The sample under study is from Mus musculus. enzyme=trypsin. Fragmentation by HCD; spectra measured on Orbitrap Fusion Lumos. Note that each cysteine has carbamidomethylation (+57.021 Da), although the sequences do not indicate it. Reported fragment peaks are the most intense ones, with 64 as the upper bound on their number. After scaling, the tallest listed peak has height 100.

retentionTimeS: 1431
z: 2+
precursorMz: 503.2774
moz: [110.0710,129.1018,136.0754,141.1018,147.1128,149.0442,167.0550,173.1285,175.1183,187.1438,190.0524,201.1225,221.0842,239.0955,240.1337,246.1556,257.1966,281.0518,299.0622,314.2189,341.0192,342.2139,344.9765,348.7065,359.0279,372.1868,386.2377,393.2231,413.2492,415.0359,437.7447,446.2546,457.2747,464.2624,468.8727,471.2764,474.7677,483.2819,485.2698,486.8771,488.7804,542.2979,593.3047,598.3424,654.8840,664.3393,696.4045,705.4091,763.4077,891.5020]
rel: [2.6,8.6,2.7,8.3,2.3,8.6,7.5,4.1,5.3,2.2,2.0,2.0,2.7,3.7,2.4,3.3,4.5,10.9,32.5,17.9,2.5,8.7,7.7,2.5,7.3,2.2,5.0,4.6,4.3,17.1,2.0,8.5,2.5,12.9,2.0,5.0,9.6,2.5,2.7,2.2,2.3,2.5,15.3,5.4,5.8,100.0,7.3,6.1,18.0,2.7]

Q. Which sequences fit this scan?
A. K[+114.0429]VAEAFAR
Confidence in the match: confident

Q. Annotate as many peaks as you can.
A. 664.3393 [y6]; 763.4077 [y7]; 314.2189 [a2]; 593.3047 [y5]; 464.2624 [y4]; 342.2139 [b2]; 175.1183 [y1]; 393.2231 [y3]; 413.2492 [b3]; 246.1556 [y2]; 542.2979 [b4]; 372.1868 [b6-NH3++]

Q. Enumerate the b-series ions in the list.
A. b2, b3 and b4.

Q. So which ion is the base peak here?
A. m/z 664.3393 is y6: the last 6 residues (AEAFAR), charge 1+.

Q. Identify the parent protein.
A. Glycerol-3-phosphate dehydrogenase [NAD(+)], cytoplasmic (Gpd1, P13707), residues 272 to 279.

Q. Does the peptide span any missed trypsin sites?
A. Missed sites: 0.